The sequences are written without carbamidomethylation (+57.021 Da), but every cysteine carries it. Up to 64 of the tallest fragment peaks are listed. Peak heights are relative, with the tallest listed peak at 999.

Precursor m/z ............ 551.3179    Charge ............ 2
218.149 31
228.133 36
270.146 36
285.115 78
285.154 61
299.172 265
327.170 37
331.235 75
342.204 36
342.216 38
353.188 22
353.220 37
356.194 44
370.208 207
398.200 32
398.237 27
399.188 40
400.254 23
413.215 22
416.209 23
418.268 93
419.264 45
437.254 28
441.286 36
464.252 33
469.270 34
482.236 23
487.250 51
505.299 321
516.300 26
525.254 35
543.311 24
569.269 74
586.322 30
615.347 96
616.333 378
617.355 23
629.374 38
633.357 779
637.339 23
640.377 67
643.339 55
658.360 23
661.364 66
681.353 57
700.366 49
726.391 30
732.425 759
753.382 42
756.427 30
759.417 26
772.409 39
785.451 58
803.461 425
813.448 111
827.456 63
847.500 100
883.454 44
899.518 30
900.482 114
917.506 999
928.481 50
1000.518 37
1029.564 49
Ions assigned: 218.15 = y2, 228.13 = int IN, 285.15 = int NAV, 299.17 = b3, 331.24 = y3, 342.22 = a4, 370.21 = b4, 398.24 = int INAV, 400.25 = y4-H2O, 413.22 = int NAVQ, 418.27 = y4, 505.30 = y5, 615.35 = y6-H2O, 616.33 = y6-NH3, 633.36 = y6, 732.43 = y7, 753.38 = b8-H2O, 785.45 = y8-H2O, 803.46 = y8, 900.48 = y9-NH3, 917.51 = y9
Proposed sequence: AINAVQSSLAK [confident, 99%]
Modifications: none
Elemental formula: C47H84N14O16
Monoisotopic mass: 1100.6190 Da
Intensity explained: 73%
Bond coverage: 8 of 10
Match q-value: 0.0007
Neutral mass: 1100.621 Da

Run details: The origin of the sample is Caulobacter vibrioides NA1000. Conditions of this sample: strain: NA1000; material: whole cells. Proteins were proteolysed with trypsin. Which instrument? timsTOF Pro.